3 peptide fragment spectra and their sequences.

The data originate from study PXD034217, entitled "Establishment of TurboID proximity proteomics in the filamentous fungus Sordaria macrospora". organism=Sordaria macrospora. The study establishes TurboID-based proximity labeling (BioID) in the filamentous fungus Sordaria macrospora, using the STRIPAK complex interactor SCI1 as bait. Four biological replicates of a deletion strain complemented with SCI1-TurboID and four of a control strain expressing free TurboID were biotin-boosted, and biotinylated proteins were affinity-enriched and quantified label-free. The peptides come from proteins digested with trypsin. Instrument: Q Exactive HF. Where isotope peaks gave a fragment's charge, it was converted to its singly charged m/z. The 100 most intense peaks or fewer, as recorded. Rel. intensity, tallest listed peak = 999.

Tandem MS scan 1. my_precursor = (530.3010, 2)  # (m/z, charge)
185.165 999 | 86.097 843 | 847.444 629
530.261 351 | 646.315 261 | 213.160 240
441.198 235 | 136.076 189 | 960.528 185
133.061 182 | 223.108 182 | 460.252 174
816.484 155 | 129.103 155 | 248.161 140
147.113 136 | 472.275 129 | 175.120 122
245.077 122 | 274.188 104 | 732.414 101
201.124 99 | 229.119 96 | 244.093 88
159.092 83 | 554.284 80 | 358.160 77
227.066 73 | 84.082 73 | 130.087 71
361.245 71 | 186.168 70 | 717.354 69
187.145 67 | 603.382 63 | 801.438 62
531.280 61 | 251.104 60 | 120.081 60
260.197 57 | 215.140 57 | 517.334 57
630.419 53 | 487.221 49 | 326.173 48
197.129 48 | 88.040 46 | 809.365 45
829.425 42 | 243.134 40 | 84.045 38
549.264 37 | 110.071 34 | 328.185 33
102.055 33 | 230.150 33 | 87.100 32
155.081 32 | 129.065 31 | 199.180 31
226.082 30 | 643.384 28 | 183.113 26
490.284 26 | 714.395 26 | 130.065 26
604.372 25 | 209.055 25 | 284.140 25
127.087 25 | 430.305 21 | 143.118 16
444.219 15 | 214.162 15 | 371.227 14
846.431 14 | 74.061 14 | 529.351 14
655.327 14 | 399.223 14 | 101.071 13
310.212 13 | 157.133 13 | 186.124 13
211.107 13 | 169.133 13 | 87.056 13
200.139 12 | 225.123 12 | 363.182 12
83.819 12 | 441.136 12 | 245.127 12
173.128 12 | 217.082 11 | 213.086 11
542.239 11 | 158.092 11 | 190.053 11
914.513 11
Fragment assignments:
- 74.061: imm(T)
- 84.045: imm(E-H2O)
- 84.082: imm(K-NH3)
- 86.097: imm(L/I)
- 87.100: imm(L/I) M+1
- 88.040: imm(D)
- 102.055: imm(E)
- 129.103: y1-H2O
- 130.087: y1-NH3
- 147.113: y1
- 185.165: a2
- 186.168: a2 M+1
- 187.145: int LT-CO
- 197.129: int LT-H2O
- 201.124: int LD-CO
- 213.160: b2
- 214.162: b2 M+1
- 215.140: int LT
- 217.082: int DE-CO
- 225.123: int EL-H2O
- 227.066: int DE-H2O
- 229.119: int LD
- 230.150: y2-H2O
- 243.134: int EL
- 245.077: int DE
- 248.161: y2
- 328.185: b3
- 358.160: int LDE
- 361.245: y3
- 472.275: y4-H2O
- 490.284: y4
- 732.414: y6
- 829.425: y7-H2O
- 847.444: y7
- 960.528: y8
ID: VLDELT(fo)LTK
P(correct): 90%
Monoisotopic mass: 1058.5859 Da
Share of listed intensity explained: 57%
Cleavages seen: 7 of 8
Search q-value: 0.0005
From protein: Keratin, type I cytoskeletal 10 (KRT10, P13645)

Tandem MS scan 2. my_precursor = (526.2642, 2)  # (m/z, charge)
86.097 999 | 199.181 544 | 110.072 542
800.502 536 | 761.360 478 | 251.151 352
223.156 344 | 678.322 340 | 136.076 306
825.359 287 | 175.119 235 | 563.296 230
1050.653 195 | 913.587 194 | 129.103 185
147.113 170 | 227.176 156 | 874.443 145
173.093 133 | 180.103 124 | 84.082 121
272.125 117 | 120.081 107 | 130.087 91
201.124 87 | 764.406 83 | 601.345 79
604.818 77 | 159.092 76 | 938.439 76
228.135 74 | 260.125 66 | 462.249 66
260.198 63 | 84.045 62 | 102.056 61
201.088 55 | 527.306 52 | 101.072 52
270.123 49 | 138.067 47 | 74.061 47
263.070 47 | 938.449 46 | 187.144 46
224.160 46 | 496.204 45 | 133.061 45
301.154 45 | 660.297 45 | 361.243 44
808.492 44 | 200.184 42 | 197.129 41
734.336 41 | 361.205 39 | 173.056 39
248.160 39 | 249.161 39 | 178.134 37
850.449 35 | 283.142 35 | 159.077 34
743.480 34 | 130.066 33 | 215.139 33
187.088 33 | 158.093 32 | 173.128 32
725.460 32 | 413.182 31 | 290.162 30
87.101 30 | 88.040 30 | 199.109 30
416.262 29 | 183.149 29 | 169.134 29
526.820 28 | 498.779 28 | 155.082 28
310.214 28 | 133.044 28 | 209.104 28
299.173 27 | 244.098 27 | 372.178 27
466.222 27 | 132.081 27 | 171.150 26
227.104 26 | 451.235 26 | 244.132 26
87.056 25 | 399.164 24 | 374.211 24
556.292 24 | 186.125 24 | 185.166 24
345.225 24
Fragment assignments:
- 74.061: imm(T)
- 86.097: imm(L/I)
- 87.101: imm(L/I) M+1
- 88.040: imm(D)
- 158.093: y1-NH3
- 159.092: imm(W)
- 175.119: y1
- 199.181: a2
- 200.184: a2 M+1
- 227.176: b2
- 310.214: b3-CH4SO
- 374.211: b3
- 413.182: y6++
- 462.249: y3
- 563.296: y4
- 678.322: y5
- 761.360: y6-CH4SO
- 825.359: y6
- 874.443: y7-CH4SO
- 938.439: y7
ID: LLM(ox)DTTWR
P(correct): 99%
Monoisotopic mass: 1050.5168 Da
Share of listed intensity explained: 39%
Cleavages seen: 6 of 7
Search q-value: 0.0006
From protein: Pyruvate carboxylase (SMACR_05967, A0A8S8ZUM7)

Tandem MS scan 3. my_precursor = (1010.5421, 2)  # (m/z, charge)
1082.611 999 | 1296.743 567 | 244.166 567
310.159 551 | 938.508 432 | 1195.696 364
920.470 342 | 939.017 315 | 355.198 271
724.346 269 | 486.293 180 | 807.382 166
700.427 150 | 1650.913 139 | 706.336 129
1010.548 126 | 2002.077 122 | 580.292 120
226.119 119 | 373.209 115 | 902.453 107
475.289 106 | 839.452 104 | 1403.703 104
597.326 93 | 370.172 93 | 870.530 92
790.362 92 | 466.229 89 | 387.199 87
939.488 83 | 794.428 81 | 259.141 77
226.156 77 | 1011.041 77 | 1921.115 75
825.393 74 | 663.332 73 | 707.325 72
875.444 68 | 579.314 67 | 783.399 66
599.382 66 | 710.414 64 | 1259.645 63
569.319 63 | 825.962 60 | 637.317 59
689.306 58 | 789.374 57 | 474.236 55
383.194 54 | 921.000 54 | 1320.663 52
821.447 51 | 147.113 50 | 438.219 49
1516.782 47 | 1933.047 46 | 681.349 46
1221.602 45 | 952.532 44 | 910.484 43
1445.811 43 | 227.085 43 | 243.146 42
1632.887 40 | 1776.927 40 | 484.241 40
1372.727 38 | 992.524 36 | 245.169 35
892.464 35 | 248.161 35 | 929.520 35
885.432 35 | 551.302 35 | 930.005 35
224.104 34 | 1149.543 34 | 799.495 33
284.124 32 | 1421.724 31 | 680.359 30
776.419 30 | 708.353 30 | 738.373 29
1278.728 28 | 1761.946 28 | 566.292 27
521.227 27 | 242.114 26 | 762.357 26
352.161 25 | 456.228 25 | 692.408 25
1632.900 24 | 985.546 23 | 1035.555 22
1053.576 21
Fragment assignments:
- 147.113: y1
- 224.104: b3-H2O
- 226.119: int PQ
- 226.156: y2-H2O
- 242.114: b3
- 244.166: y2
- 245.169: y2 M+1
- 284.124: int PDA
- 352.161: b4-H2O
- 355.198: y3-H2O
- 370.172: b4
- 373.209: y3
- 383.194: int PDAV
- 438.219: int K(bio)T-H2O
- 456.228: int K(bio)T
- 484.241: int PDAVT
- 486.293: y4
- 580.292: int PQK(bio)
- 597.326: int PDAVTI
- 599.382: y5
- 637.317: int GPQK(bio)
- 700.427: y6
- 706.336: b5-H2O
- 707.325: b5-NH3
- 724.346: b5
- 794.428: int PQK(bio)TL
- 799.495: y7
- 807.382: b6-H2O
- 825.393: b6
- 825.962: y13++
- 870.530: y8
- 920.470: b7-H2O
- 929.520: y15-H2O++
- 930.005: y15-NH3++
- 1010.548: parent++
- 1011.041: parent++ M+1
- 1082.611: y10
- 1195.696: y11
- 1221.602: b10
- 1278.728: y12-H2O
- 1296.743: y12
- 1320.663: b11
- 1403.703: b12-H2O
- 1421.724: b12
- 1516.782: b13-H2O
- 1632.900: y13-H2O
- 1650.913: y13
- 1761.946: y14-NH3
- 1776.927: b15
- 1933.047: y16
ID: SGPQK(bio)TLPDAVTIIEPK
P(correct): 90%
Monoisotopic mass: 2019.0711 Da
Share of listed intensity explained: 63%
Cleavages seen: 14 of 16
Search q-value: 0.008
From protein: 40S ribosomal protein S3 (SMACR_01921, A0A8S8ZF38)